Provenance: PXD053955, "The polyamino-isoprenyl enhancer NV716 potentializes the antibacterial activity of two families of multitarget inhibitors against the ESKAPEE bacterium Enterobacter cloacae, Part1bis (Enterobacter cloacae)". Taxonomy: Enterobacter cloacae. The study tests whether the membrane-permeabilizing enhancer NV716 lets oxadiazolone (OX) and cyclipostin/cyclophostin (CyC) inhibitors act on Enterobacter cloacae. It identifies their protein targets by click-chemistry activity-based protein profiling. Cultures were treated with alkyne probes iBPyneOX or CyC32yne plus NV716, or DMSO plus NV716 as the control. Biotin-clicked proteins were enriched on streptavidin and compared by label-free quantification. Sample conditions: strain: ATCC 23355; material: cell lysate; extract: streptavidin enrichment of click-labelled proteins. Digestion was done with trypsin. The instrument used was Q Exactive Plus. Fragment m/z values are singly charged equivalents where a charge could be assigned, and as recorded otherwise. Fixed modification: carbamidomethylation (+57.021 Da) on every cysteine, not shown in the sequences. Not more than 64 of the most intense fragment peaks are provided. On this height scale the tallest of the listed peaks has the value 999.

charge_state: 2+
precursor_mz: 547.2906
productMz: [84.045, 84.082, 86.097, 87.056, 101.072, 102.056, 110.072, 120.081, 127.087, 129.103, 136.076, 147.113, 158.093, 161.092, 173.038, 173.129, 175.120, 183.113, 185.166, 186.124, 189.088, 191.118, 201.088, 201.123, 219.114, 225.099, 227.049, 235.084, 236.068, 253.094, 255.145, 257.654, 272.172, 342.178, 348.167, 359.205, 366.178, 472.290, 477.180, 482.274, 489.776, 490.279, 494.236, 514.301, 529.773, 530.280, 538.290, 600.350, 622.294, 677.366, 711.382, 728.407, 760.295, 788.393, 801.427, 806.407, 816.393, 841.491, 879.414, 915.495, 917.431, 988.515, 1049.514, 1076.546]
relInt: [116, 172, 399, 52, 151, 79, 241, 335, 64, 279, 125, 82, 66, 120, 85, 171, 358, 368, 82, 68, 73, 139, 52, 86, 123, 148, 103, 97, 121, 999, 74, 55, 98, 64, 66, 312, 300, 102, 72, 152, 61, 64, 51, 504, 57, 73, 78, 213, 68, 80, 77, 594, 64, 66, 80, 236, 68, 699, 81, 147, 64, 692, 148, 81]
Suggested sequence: DHLQQIPSR
Reliability: confident
Formula: C46H76N16O15
Theoretical neutral mass: 1092.5676 Da
Share of listed intensity explained: 48%
Fragment annotation: y_1 = 175.120 | y_3 = 359.205 | y_4 = 472.290 | y_5 = 600.350 | y_6 = 728.407 | y_7 = 841.491 | y_8(2+) = 489.776 | b_2 = 253.094 | b_3 = 366.178 | b_4 = 494.236 | b_5 = 622.294 | y_1-NH3 = 158.093 | y_3-NH3 = 342.178 | y_6-NH3 = 711.382 | b_2-H2O = 235.084 | b_3-H2O = 348.167 | a_2 = 225.099 | parent-H2O(2+) = 538.290 | imm Q-NH3 = 84.045 | imm L/I = 86.097 | imm Q = 101.072 | imm H = 110.072 | y_8(2+) iso1 = 490.279